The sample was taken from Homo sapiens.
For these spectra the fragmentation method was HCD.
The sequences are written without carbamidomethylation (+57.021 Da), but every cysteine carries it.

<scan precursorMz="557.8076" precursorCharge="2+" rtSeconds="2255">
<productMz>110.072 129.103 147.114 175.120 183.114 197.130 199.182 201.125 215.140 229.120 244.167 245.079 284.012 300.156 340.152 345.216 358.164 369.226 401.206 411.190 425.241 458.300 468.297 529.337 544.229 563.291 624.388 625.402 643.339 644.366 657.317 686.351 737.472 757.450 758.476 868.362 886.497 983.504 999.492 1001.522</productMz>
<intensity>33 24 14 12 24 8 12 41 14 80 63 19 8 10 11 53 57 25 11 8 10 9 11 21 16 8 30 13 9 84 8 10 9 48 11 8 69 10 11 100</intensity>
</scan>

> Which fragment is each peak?
| m/z | ion |
|---|---|
| 147.114 | y1+ +K |
| 244.167 | y2+ +P |
| 345.216 | y3+ +T |
| 458.300 | y4+ +I |
| 529.337 | y5+ +A |
| 644.366 | y6+ +D |
| 757.450 | y7+ +I |
| 886.497 | y8+ +E |
| 1001.522 | y9+ +D |
| 229.120 | b2+ +ID |
| 358.164 | b3+ +E |
| 657.317 | b6+ +IDA |
| 129.103 | y1-H2O+ |
| 983.504 | y9-H2O+ |
| 340.152 | b3-H2O+ |
| 201.125 | a2+ |
| 197.130 | internal IT-H2O |
| 215.140 | internal IT |
| 245.079 | internal DE |
| 300.156 | internal IDA |
| 401.206 | internal DAIT |

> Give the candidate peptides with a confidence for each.
1. IDEIDAITPK (confidence 99%)

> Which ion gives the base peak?
m/z 1001.522, ion y9+, the last 9 residues (DEIDAITPK), charge 1+.

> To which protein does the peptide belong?
Nuclear valosin-containing protein-like (NVL, O15381), residues 363 to 372.